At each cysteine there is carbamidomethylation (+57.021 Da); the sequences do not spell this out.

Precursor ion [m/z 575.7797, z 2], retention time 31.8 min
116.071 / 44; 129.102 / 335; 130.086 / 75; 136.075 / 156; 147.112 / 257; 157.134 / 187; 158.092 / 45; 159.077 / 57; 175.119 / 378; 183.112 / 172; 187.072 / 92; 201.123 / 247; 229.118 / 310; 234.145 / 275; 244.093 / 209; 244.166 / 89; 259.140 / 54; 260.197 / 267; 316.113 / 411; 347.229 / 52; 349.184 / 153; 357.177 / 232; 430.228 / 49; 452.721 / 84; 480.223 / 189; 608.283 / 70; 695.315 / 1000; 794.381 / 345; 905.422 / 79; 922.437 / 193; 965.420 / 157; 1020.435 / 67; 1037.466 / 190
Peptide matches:
  LDQVSQMSSR (prob. 99%)
Modified residues: none | Elemental formula: C45H79N15O18S | Theoretical neutral mass: 1149.5448 Da | Error: +0.0 ppm | Bonds covered: 8 of 9 | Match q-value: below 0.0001
Explained peaks: 695.315: y6, 175.119: y1, 794.381: y7, 229.118: b2, 201.123: a2, 357.177: b3, 244.093: int. DQ, 922.437: y8, 1037.466: y9, 480.223: y4, 349.184: y3, 452.721: y8-18^2, 905.422: y8-17, 608.283: y5, 1020.435: y9-17, 158.092: y1-17

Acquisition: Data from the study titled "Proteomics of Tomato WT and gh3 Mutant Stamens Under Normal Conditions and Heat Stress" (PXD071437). Species of origin: Solanum lycopersicum. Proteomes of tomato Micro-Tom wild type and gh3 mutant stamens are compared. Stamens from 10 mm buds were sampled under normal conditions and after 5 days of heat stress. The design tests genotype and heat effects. Sample conditions: strain: Micro-Tom; material: stamens from 10 mm floral buds. Proteolysis: trypsin. MS/MS acquired on Q Exactive.